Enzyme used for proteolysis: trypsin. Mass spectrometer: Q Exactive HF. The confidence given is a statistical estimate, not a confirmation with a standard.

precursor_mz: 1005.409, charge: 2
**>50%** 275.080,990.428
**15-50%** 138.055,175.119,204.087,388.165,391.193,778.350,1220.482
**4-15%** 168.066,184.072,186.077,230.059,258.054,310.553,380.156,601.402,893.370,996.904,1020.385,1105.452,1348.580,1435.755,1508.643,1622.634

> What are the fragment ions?
y1 +R 175.12 | y3 +SE 391.19 | y6 +NC(cam)I 778.35 | y7 +D 893.37 | y8 +P 990.43 | y9 +D 1105.45 | y10 +D 1220.48 | y11 +K 1348.58 | b2 +C(cam)N 275.08 | b3 +L 388.17 | b8 1020.39 | b2-17 258.05 | prec-17(2+) 996.90

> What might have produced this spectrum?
{"C(cam)NLNC(cam)KDDPDNC(cam)ISER": "near certain"}

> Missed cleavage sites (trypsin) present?
Missed cleavages: 1; C-terminal to K6.

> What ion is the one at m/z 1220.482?
The identity of the m/z 1220.482 peak is y10: the last 10 residues (DDPDNCISER), charge 1+.